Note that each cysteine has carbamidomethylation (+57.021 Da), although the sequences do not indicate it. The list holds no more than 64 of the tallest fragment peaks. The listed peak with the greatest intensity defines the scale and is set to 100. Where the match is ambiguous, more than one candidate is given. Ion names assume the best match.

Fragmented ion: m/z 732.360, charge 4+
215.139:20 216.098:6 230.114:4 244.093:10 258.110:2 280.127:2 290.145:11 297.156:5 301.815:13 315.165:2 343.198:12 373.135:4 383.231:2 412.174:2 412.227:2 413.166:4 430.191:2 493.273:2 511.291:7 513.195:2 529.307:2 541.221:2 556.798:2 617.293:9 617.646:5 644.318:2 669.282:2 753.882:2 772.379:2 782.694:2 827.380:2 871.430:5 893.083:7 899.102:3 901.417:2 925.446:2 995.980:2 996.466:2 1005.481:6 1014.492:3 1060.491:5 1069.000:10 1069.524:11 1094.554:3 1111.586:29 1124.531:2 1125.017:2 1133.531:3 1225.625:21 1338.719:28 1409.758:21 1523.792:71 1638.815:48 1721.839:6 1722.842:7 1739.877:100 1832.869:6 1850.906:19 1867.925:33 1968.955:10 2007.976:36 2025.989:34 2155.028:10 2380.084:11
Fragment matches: b2 215.139, int. QS 216.098, int. TQ 230.114, int. DQ 244.093, int. QE 258.110, y2 290.145, int. QSV-H2O 297.156, int. QSV 315.165, b3 343.198, int. DQE 373.135, int. QSVD 430.191, b5-H2O 511.291, b5 529.307, y5 617.293, b6 644.318, y13-NH3++ 753.882, b7 772.379, b8 901.417, y16-H2O++ 925.446, y19-H2O++ 1069.000, y19-NH3++ 1069.524, y9-NH3 1094.554, y9 1111.586, y20-NH3++ 1133.531, y10 1225.625, y11 1338.719, y12 1409.758, y13 1523.792, y14 1638.815, y15-H2O 1721.839, y15-NH3 1722.842, y15 1739.877, y16-NH3 1850.906, y16 1867.925, y17 1968.955, y18-H2O 2007.976, y18 2025.989, y19 2155.028, y21-H2O 2380.084
Call: TIQSVDQEGTQTDNALNPQRLPTEDR [99%]
Theoretical neutral mass: 2925.4064 Da | Intensity explained: 88%

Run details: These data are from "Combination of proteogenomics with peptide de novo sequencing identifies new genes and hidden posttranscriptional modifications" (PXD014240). Organism: Sordaria macrospora. The digest was prepared with trypsin.